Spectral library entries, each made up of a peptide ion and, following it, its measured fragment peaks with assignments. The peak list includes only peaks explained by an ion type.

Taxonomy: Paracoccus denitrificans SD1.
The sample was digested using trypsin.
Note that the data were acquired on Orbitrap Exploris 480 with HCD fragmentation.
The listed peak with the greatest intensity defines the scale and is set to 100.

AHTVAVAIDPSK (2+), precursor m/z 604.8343
84.08|13 (K-NH3 immonium),86.10|13 (L/I immonium),110.07|18 (H immonium),129.10|23 (y1-H2O),130.09|6 (y1-NH3),147.11|14 (y1),171.11|6 (int(VA)),181.11|19 (a2),185.09|6 (int(PS)),209.10|100 (b2),
234.14|11 (y2),239.11|7 (int(HT)),292.14|11 (b3-H2O),310.15|27 (b3),313.19|7 (y3-H2O),331.20|71 (y3),391.21|8 (b4-H2O),409.22|7 (b4),446.22|12 (y4),462.25|5 (b5-H2O),
480.26|8 (b5),559.31|5 (y5),560.31|8 (y11-H2O(2+)),569.32|8 (y11(2+)),579.32|7 (b6),595.83|16 (p-H2O(2+)),630.35|12 (y6),650.36|6 (b7),729.41|7 (y7),800.45|18 (y8),
860.46|7 (b9-H2O),899.52|19 (y9),1000.57|32 (y10)
P(correct): 99%

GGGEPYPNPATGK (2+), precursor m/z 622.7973
102.06|31 (E immonium),115.05|4 (b2),129.10|5 (y1-H2O),136.08|7 (Y immonium),172.07|21 (b3),187.07|46 (int(GE)),204.13|5 (y2),212.10|7 (int(PN)),233.13|52 (int(PY-CO)),244.09|14 (int(GGE)),
261.12|20 (int(PY)),273.12|24 (a4),301.11|21 (b4),305.18|5 (y3),342.69|6 (y7(2+)),380.19|4 (int(PNPA)),424.22|5 (y8(2+)),472.75|24 (y9(2+)),473.27|35 (y5),684.37|100 (y7),
847.43|13 (y8),944.48|80 (y9)
P(correct): 99%

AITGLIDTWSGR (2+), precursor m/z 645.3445
157.13|84 (a2),159.08|9 (int(TG)),175.12|11 (y1),185.13|44 (b2),232.14|4 (y2),254.15|6 (int(ITG-H2O)),272.16|33 (int(ITG)),286.18|7 (b3),319.17|9 (y3),325.19|17 (b4-H2O),
343.20|28 (b4),385.24|5 (int(ITGL)),428.29|10 (a5),438.27|5 (b5-H2O),456.28|9 (b5),505.25|11 (y4),606.30|33 (y5),721.33|60 (y6),834.42|100 (y7),947.49|13 (y8),
1004.52|34 (y9),1105.56|58 (y10)
P(correct): 99%

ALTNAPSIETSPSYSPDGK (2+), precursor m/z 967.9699
157.13|10 (a2),185.09|6 (int(PS)),185.13|15 (b2),186.09|5 (int(NA)),204.13|10 (y2),216.10|16 (int(TN)),268.16|5 (b3-H2O),286.18|8 (b3),287.13|19 (int(TNA)),382.21|9 (b4-H2O),
400.22|12 (b4),416.21|34 (y4),427.22|7 (int(PSIE)),443.26|9 (a5),453.25|12 (b5-H2O),454.23|13 (b5-NH3),471.26|46 (b5),503.25|23 (y5),666.31|6 (y6),732.85|19 (y14(2+)),
753.35|4 (y7),850.39|45 (y8),937.42|18 (y9),1038.47|18 (y10),1167.51|26 (y11),1280.60|8 (y12),1367.63|10 (y13),1446.68|8 (y14-H2O),1464.68|100 (y14),1535.72|7 (y15)
P(correct): 99%